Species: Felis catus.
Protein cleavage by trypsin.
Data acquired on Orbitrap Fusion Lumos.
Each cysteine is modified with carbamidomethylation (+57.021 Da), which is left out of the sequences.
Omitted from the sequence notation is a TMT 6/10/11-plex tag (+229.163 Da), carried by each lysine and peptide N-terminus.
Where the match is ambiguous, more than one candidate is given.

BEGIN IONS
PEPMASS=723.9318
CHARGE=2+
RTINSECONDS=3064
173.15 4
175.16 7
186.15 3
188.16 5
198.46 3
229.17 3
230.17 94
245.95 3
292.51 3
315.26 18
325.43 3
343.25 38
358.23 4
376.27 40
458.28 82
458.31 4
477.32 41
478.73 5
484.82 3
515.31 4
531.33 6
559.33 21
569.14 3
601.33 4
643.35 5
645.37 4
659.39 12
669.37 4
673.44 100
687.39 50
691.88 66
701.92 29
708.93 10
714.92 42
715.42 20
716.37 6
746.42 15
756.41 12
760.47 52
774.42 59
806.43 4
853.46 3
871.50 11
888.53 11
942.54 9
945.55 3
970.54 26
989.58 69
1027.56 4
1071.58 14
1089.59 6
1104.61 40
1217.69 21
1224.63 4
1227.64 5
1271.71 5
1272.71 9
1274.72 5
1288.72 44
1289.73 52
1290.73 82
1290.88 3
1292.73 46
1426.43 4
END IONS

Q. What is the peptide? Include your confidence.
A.
- LDTQSPVTK [0.99]

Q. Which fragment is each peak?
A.
376.27: y1
477.32: y2
673.44: y4
760.47: y5
888.53: y6
989.58: y7
1104.61: y8
343.25: b1
458.28: b2
559.33: b3
687.39: b4
774.42: b5
970.54: b7
1071.58: b8
871.50: y6-NH3
669.37: b4-H2O
756.41: b5-H2O
853.46: b6-H2O
315.26: a1
531.33: a3
659.39: a4
746.42: a5
942.54: a7
714.92: prec-H2O^2
715.42: prec-NH3^2
230.17: intact tag